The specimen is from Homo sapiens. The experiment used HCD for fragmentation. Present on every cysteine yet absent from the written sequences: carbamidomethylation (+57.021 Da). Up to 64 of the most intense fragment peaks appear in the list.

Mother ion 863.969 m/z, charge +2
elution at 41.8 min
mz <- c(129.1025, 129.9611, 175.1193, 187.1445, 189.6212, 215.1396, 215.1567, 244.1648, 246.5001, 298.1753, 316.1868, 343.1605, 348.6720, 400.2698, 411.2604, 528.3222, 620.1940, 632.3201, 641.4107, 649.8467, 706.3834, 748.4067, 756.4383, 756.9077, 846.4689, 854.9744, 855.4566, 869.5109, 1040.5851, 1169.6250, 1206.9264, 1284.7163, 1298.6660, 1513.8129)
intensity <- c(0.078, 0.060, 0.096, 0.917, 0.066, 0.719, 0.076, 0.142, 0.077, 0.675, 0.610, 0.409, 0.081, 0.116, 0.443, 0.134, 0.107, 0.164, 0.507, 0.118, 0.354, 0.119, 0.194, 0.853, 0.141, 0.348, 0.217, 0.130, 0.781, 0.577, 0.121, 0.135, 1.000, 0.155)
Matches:
#1 TLTIEEGNLDIQRPK	secure
Formula: C74H127N21O26
Explained intensity: 87%
Taxon: Homo sapiens
Observed mass: 1725.923 Da
Peak annotations:
y2	244.1648
y3	400.2698
y4	528.3222
y5	641.4107
y6	756.4383
y7	869.5109
y9	1040.5851
y10	1169.6250
y11	1298.6660
y11 2+	649.8467
y12 2+	706.3834
y13 2+	756.9077
b2	215.1396
b3	316.1868
y1-H2O	129.1025
b3-H2O	298.1753
b4-H2O	411.2604
a2	187.1445
precursor-H2O 2+	854.9744
precursor-NH3 2+	855.4566
internal NLD	343.1605